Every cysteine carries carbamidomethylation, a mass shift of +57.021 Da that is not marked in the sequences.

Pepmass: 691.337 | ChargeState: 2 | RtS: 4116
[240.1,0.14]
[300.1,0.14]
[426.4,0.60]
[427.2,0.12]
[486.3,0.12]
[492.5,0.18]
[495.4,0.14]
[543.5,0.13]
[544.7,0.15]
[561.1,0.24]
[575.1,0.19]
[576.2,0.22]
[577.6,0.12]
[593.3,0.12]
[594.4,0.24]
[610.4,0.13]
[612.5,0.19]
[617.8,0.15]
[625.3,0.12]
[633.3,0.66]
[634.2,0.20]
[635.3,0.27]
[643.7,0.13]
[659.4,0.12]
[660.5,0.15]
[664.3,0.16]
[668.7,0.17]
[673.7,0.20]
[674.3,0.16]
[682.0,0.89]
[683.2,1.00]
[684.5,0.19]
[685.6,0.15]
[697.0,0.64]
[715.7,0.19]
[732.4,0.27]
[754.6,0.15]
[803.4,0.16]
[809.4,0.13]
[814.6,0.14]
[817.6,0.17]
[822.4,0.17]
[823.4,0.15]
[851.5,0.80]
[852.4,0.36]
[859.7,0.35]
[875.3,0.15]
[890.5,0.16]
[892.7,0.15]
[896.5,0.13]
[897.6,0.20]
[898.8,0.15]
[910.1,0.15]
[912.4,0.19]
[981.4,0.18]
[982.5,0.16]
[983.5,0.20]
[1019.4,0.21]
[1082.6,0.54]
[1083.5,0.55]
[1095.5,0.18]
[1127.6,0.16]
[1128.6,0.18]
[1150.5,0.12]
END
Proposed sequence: IWDASSM[+15.9949]TLVDK
How sure: 0.90
Runners-up: n/a
Monoisotopic mass: 1380.6595 Da; Intensity explained: 19%; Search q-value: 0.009; Species: Homo sapiens
Peak labels:
683.2  precursor-NH3++
682.0  precursor-H2O++
1082.6  y10+
300.1  b2+
809.4  y7+
896.5  y8+
486.3  b4+

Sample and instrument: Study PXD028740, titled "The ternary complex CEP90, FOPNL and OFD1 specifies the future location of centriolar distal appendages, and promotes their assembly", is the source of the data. Sample organism: Homo sapiens. Experimental condition: strain: HEK293 Flp-In T-REx; material: centrosome-nucleus complexes; extract: streptavidin pull-down (BioID). The protein sample was treated with trypsin for digestion. Acquired on Orbitrap Fusion with CID. The fragment scans are low resolution (about ±0.5 m/z).